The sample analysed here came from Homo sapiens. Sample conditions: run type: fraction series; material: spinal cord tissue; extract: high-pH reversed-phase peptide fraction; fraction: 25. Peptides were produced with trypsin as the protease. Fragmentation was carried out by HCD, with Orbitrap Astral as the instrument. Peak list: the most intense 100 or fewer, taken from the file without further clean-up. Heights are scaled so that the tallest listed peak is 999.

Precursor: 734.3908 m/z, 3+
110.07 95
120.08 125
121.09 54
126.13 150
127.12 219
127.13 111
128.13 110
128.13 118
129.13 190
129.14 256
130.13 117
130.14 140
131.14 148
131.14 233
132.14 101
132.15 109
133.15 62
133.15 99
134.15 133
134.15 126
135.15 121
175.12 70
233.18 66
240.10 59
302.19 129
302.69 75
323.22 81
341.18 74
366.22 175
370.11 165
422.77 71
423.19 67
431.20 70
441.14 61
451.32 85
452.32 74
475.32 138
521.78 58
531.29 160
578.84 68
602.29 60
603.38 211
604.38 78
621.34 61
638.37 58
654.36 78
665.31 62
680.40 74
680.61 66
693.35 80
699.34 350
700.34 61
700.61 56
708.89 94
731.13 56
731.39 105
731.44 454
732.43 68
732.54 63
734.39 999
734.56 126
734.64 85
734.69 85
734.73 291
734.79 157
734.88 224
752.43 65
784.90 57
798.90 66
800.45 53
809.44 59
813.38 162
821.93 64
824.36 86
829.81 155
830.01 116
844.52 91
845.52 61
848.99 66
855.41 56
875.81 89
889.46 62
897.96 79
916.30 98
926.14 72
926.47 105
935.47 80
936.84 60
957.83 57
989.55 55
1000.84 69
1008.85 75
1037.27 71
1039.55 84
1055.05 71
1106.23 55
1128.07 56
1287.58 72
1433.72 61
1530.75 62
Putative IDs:
#1 (+304.21)-GLQQLASC(+57.02)LLNPNPSER (prob. 99%)
PTMs: a TMTpro tag on the N-terminus and carbamidomethylation on C8 | Elemental formula: C87[13C]7H158N26[15N]2O30S | Cleavages seen: 9 of 16 | Protein: Inactive tyrosine-protein kinase PEAK1 (PEAK1, Q9H792) | Position in protein: 1637-1653 | Organism: Homo sapiens | Observed mass: 2200.151 Da
Peaks accounted for: 126.13 reporter; 127.12 reporter; 127.13 reporter; 128.13 reporter; 128.13 reporter; 129.13 reporter; 129.14 reporter; 130.13 reporter; 130.14 reporter; 131.14 reporter; 131.14 reporter; 132.14 reporter; 132.15 reporter; 133.15 reporter; 133.15 reporter; 134.15 reporter; 134.15 reporter; 135.15 reporter; 175.12 y1+; 475.32 b2+; 602.29 y5+; 603.38 b3+; 604.38 b3+ 13C; 699.34 y6+; 700.34 y6+ 13C; 731.44 b4+; 732.43 b4+ 13C; 734.39 p+++; 813.38 y7+; 844.52 b5+; 845.52 b5+ 13C; 855.41 y15-NH3++; 1039.55 y9+